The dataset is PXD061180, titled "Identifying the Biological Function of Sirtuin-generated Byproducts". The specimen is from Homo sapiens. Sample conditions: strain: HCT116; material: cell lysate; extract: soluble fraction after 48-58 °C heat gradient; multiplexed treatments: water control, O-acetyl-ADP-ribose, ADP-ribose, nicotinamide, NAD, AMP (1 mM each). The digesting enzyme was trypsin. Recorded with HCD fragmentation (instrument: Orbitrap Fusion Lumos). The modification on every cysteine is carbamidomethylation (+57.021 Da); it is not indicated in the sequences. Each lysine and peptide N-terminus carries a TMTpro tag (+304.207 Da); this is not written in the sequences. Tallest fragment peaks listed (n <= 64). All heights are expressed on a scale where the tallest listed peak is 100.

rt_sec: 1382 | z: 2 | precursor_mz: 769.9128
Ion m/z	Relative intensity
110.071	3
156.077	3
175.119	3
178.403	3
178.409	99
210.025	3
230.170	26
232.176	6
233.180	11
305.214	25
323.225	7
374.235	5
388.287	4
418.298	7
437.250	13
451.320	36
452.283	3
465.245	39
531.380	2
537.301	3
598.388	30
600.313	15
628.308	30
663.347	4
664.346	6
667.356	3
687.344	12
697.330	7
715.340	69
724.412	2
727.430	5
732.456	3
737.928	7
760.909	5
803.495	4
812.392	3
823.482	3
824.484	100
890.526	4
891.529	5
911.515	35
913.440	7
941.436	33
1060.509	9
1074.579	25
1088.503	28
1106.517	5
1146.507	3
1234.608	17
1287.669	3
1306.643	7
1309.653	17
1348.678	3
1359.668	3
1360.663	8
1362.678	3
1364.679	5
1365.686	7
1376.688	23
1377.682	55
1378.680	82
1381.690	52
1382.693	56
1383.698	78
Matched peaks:
cleaved tag: 305.214
a_1: 437.250
y_1: 451.320
b_1: 465.245
y_2: 598.388
a_2: 600.313
b_2: 628.308
a_3: 687.344
b_3-H2O: 697.330
b_3: 715.340
y_3: 727.430
p-H2O++: 760.909
b_4: 812.392
y_4: 824.484
y_5: 911.515
a_5: 913.440
b_5: 941.436
a_6: 1060.509
y_6: 1074.579
b_6: 1088.503
Candidate: CYSPEFK
How sure: near certain
Modifications: only the fixed ones | Formula: C58[13C]14H109N11[15N]4O19S | Monoisotopic mass: 1537.8096 Da | Backbone bonds with an ion: 6 of 6 | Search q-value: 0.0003 | Protein match: Coatomer subunit alpha (COPA, P53621) | Position in protein: 1191-1197 | Organism: Homo sapiens | Cleavage: one end was not made by the enzyme | Order taken from the database: none